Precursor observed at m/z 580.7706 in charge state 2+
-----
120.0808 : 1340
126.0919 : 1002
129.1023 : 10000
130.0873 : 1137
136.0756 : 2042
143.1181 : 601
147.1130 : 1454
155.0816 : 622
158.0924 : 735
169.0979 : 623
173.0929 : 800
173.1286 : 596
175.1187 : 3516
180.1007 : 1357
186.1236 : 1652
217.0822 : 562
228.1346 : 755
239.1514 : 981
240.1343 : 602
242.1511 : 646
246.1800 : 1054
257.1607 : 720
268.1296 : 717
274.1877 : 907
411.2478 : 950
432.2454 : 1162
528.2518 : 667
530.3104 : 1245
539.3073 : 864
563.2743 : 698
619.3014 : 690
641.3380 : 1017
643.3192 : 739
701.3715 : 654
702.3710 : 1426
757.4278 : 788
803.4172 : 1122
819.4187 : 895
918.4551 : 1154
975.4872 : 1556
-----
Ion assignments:
175.12 y1
274.19 y2
411.25 y3
539.31 y4
702.37 y5
803.42 y6
918.46 y7
158.09 y1-NH3
257.16 y2-NH3
136.08 imm Y
Match: [Acetyl]-AEDTYQHVR (confident, 99%)
Calculated monoisotopic mass: 1159.5258 Da; Precursor neutral mass: 1159.527 Da

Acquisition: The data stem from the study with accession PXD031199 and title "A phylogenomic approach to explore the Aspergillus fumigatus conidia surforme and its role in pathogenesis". Experimental condition: material: conidial surface peptides (trypsin shaving); medium: potato dextrose agar. The sample was digested using trypsin. Measurements were performed with Q Exactive HF as the instrument.